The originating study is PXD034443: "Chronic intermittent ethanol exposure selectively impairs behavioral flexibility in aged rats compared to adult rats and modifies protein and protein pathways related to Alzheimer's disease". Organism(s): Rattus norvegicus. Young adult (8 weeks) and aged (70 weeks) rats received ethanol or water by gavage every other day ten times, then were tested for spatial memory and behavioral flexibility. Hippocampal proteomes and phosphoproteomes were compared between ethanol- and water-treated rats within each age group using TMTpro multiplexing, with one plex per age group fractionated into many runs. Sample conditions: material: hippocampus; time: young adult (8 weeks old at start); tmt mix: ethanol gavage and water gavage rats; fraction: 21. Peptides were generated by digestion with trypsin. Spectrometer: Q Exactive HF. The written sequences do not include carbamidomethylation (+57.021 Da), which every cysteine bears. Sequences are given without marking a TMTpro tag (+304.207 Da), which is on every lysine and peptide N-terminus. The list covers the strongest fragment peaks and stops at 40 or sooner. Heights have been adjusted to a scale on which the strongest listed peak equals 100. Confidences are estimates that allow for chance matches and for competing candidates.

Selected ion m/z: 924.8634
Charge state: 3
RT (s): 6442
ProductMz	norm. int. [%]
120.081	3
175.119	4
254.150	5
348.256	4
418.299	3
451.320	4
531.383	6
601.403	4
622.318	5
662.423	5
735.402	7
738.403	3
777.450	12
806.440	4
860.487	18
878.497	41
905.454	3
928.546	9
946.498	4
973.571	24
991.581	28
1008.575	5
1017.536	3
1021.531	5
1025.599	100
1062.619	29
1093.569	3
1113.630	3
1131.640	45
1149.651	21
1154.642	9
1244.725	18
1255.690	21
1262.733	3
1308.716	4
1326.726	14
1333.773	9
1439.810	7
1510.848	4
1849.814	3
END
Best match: LIMDTLASLALATEPPTESLLLR
ID confidence: high
Mods: only the fixed ones
Chemical formula: C118[13C]7H215N27[15N]2O38S
Intensity explained: 88%
Bond coverage: 17 of 22
Source protein: Plasma membrane calcium-transporting ATPase 1 (Atp2b1, P11505)
Position in protein: 892-914
Taxon: Rattus norvegicus
Residues the ladder does not order: P16-E18, S19-L22
Interpreted peaks: y1+ 175.119 | y5+ 601.403 | y8+ 928.546 | y9+ 1025.599 | y10+ 1154.642 | y11+ 1255.690 | y12+ 1326.726 | y13+ 1439.810 | y14+ 1510.848 | b1+ 418.299 | b2+ 531.383 | b3+ 662.423 | b4+ 777.450 | b5+ 878.497 | b6+ 991.581 | b7+ 1062.619 | b8+ 1149.651 | b9+ 1262.733 | b10+ 1333.773 | y9-NH3+ 1008.575 | y12-H2O+ 1308.716 | b5-H2O+ 860.487 | b6-H2O+ 973.571 | b8-H2O+ 1131.640 | b9-H2O+ 1244.725